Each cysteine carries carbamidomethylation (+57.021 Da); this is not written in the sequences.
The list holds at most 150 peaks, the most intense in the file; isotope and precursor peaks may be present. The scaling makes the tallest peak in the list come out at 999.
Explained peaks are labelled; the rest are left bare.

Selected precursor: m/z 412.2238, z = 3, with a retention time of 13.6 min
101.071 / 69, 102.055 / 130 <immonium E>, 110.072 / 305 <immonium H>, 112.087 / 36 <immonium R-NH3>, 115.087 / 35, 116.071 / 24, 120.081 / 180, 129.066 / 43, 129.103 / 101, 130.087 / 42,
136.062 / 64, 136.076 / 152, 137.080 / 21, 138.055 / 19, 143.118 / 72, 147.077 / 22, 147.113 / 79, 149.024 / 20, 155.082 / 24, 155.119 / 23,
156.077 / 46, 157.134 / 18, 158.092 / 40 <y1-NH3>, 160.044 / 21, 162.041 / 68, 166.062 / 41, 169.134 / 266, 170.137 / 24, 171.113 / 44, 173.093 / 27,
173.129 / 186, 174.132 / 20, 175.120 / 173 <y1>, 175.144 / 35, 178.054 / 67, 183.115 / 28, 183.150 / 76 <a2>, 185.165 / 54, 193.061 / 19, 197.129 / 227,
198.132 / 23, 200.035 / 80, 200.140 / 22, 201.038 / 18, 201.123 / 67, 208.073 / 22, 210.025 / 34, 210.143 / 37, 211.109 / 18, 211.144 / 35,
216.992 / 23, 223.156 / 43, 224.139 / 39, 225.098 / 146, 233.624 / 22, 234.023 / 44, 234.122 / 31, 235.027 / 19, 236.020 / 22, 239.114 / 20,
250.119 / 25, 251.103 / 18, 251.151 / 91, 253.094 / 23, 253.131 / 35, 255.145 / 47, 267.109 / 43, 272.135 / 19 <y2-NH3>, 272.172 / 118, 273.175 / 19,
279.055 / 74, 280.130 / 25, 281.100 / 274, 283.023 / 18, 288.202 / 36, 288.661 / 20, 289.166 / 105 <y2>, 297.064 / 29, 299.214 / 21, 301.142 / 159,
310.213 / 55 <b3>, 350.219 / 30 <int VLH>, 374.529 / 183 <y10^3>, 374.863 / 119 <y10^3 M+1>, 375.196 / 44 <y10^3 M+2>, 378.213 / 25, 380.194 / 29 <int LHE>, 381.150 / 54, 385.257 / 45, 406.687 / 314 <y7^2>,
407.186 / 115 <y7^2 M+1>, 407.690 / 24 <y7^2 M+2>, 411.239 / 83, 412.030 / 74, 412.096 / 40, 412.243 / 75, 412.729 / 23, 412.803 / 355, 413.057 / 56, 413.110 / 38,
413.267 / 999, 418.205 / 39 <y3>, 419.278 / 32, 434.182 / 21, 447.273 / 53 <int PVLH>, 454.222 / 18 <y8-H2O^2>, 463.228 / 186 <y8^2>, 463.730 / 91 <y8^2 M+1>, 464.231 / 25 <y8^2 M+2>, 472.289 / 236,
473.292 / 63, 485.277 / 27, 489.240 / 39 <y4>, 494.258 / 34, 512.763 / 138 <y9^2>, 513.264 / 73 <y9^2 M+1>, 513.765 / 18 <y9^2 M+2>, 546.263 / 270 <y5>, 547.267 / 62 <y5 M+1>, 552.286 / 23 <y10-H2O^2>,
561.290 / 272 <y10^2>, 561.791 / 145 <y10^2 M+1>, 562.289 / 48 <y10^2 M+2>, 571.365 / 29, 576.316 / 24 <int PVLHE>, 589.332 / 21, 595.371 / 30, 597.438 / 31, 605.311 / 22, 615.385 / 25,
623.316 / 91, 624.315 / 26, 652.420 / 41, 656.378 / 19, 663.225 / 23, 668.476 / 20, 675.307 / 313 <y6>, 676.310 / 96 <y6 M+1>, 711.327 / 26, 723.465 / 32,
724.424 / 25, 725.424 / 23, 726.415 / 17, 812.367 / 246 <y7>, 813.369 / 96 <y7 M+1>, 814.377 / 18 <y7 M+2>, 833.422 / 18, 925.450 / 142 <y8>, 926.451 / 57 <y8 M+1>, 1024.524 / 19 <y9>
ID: IPVLHEGAENR (confident)
PTMs: none
Chemical formula: C53H87N17O17
Calculated mass: 1233.6466 Da
Precursor error: +2.4 ppm
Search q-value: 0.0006
Protein's organism: Homo sapiens
Observed mass: 1233.650 Da
Termini: one end was not made by the enzyme
Order not fixed by the main ion series: none

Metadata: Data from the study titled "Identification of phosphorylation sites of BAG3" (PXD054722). The material is from Homo sapiens. The sample: strain: HEK293; material: cells; genotype: BAG3-FLAG + CaMKIIδ(D-S)-Myc overexpression; extract: anti-FLAG immunoprecipitate, BAG3 gel band, trypsin digest. Proteolysis: trypsin. Spectra from Q Exactive, fragmentation method HCD.